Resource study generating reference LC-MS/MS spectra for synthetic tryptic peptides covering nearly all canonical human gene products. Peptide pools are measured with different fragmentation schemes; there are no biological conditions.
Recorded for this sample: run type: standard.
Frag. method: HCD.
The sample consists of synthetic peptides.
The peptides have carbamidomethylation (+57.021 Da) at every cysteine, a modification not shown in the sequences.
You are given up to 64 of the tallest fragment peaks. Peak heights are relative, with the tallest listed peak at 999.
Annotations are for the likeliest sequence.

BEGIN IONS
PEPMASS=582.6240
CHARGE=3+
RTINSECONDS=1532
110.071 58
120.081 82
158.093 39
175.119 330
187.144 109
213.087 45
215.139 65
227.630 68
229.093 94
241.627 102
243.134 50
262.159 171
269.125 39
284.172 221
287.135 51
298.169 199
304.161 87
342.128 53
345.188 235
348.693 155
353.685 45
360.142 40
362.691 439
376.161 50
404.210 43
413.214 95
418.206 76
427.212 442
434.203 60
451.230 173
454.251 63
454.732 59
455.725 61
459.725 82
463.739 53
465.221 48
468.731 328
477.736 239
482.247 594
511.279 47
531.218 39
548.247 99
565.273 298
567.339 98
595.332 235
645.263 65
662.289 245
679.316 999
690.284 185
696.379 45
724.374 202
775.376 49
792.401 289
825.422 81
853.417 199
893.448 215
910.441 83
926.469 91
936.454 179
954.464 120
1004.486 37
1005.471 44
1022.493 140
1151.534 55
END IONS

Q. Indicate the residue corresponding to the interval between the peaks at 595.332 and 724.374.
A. Observed difference: 129.042. Matching residue: glutamate (E). Residue mass: 129.043.

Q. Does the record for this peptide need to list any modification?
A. None to report.

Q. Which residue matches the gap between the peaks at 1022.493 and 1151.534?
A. The spacing comes out at 129.041. That corresponds to glutamate (E), residue mass 129.043.

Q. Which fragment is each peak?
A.
110.071	H immonium
120.081	F immonium
158.093	y1-NH3
175.119	y1
187.144	int(TI-CO)
215.139	int(TI)
229.093	int(NN)
241.627	b4++
243.134	int(LE)
287.135	y2-NH3
298.169	b5++
304.161	y2
342.128	int(EET-H2O)
345.188	b3
353.685	b6-H2O++
360.142	int(EET)
362.691	b6++
376.161	int(NNF)
418.206	b7-H2O++
427.212	b7++
434.203	y3-NH3
451.230	y3
454.251	a4
465.221	b4-NH3
468.731	b8-H2O++
477.736	b8++
482.247	b4
548.247	y4-NH3
565.273	y4
567.339	a5
595.332	b5
662.289	y5-NH3
679.316	y5
696.379	a6
724.374	b6
775.376	y6-NH3
792.401	y6
825.422	a7
853.417	b7
893.448	y7
926.469	a8
936.454	b8-H2O
954.464	b8
1004.486	y8-H2O
1005.471	y8-NH3
1022.493	y8
1151.534	y9

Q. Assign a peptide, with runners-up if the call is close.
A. TSRHLEETINNFER, probability 0.99

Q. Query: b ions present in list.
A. b3, b4, b5, b6, b7 and b8.

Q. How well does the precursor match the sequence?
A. m/z calculated: 582.6237. Resulting error: +0.5 ppm.